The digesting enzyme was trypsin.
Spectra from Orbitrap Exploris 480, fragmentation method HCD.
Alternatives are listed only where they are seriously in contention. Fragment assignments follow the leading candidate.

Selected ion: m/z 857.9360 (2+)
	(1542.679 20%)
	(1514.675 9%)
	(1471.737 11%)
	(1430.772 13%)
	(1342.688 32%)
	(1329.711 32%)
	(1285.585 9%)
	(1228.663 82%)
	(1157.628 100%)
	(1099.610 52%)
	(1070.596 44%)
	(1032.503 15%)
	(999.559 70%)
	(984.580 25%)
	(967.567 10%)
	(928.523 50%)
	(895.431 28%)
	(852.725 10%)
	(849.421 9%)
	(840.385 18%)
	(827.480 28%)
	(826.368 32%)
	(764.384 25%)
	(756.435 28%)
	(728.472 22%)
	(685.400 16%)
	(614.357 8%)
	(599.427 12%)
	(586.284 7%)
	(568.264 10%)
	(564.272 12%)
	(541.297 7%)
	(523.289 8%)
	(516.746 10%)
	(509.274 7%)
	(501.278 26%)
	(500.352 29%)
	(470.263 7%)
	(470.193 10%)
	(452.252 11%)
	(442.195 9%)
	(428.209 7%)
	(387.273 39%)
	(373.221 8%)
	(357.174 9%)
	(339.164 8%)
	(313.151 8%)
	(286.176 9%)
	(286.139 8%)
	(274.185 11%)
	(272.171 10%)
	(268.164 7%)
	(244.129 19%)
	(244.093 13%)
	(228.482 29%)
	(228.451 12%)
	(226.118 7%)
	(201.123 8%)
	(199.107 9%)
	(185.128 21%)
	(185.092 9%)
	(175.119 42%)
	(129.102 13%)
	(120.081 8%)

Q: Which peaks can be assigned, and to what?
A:
175.119 y1
226.118 b3-H2O
244.129 b3
274.185 y2
286.139 internal GVE
339.164 internal QEV-H2O
357.174 internal QEV
387.273 y3
470.193 b5-NH3
470.263 internal QEVI
500.352 y4
541.297 y9-H2O++
599.427 y5
728.472 y6
849.421 p-NH3++
967.567 y8-NH3
984.580 y8
1099.610 y9
1228.663 y10
1342.688 y11
1471.737 y12

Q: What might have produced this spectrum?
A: SGVENEDQQEVILVR [very strong, 99%]